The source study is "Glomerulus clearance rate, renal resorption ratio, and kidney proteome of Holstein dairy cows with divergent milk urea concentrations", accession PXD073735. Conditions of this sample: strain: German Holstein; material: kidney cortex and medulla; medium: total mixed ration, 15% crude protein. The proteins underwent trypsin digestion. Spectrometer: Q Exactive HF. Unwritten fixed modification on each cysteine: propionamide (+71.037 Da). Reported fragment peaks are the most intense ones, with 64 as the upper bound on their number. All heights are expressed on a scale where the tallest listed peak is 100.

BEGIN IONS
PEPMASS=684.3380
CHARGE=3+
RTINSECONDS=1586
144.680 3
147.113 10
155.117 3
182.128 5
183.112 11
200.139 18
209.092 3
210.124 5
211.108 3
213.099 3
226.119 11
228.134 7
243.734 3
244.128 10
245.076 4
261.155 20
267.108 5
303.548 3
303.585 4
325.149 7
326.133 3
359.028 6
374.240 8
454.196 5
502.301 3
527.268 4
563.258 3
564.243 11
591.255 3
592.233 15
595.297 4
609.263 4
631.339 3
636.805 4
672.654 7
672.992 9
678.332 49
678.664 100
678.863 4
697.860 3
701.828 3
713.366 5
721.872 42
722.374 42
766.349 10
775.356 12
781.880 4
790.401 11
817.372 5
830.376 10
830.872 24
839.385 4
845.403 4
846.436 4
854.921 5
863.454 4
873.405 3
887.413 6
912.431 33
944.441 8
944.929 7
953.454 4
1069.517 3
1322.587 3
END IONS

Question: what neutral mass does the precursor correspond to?
It is 2049.992 Da, since (m/z − 1.00728) × 3 gives that value.

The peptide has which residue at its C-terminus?
Lysine (K).

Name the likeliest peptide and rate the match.
QVDEHPRPQTTMEQLNK
Reliability: 99%

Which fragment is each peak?
| m/z | ion |
|---|---|
| 147.11 | y1 |
| 261.16 | y2 |
| 374.24 | y3 |
| 502.30 | y4 |
| 631.34 | y5 |
| 595.30 | y10++ |
| 721.87 | y12++ |
| 790.40 | y13++ |
| 854.92 | y14++ |
| 912.43 | y15++ |
| 228.13 | b2 |
| 609.26 | b5 |
| 775.36 | b13++ |
| 839.39 | b14++ |
| 244.13 | y2-NH3 |
| 713.37 | y12-NH3++ |
| 953.45 | y16-NH3++ |
| 210.12 | b2-H2O |
| 211.11 | b2-NH3 |
| 325.15 | b3-H2O |
| 326.13 | b3-NH3 |
| 454.20 | b4-H2O |
| 591.26 | b5-H2O |
| 592.23 | b5-NH3 |
| 1069.52 | b9-H2O |
| 636.81 | b11-NH3++ |
| 701.83 | b12-H2O++ |
| 766.35 | b13-H2O++ |
| 830.38 | b14-H2O++ |
| 830.87 | b14-NH3++ |
| 887.41 | b15-NH3++ |
| 944.44 | b16-NH3++ |
| 200.14 | a2 |
| 678.33 | prec-H2O+++ |
| 678.66 | prec-NH3+++ |
| 226.12 | internal PQ |
| 245.08 | internal DE |
| 267.11 | internal EH |
| 722.37 | y12++ isotope |